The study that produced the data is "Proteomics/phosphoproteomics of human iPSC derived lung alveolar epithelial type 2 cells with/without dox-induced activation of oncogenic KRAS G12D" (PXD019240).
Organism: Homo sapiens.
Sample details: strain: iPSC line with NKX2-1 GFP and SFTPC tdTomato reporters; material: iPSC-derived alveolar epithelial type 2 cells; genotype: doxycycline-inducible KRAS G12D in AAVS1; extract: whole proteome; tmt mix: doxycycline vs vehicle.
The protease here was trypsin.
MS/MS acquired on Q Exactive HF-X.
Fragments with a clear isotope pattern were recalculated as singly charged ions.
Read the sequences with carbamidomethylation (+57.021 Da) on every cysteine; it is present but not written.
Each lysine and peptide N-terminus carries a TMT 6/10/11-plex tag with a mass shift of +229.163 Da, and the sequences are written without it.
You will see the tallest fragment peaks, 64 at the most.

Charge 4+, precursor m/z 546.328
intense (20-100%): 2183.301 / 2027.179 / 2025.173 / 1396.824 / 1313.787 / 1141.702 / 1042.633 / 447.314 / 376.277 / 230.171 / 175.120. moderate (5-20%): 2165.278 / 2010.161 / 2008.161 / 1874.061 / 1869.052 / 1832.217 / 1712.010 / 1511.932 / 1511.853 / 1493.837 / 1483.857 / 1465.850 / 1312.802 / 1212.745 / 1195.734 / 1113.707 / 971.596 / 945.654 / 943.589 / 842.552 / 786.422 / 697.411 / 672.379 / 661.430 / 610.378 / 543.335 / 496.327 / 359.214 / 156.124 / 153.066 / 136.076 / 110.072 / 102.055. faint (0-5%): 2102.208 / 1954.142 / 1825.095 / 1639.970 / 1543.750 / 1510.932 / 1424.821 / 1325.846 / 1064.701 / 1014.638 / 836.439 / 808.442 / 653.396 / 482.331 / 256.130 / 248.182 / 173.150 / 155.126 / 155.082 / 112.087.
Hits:
  EIAENALGKHKER - near certain, 99%
Mods: only the fixed ones
Intensity explained: 21%
Cleavages seen: 6 of 12
Species: Homo sapiens
Measured neutral mass: 2181.283 Da
Order not shown by the fragments: I2-A3, L7-E12
Assigned peaks:
102.055,E immonium
110.072,H immonium
112.087,R-NH3 immonium
175.120,y1
230.171,cleaved tag
359.214,b1
543.335,b3
672.379,b4
786.422,b5
1195.734,y6-NH3
1325.846,y7
1510.932,y9
1511.932,y9 13C
1639.970,y10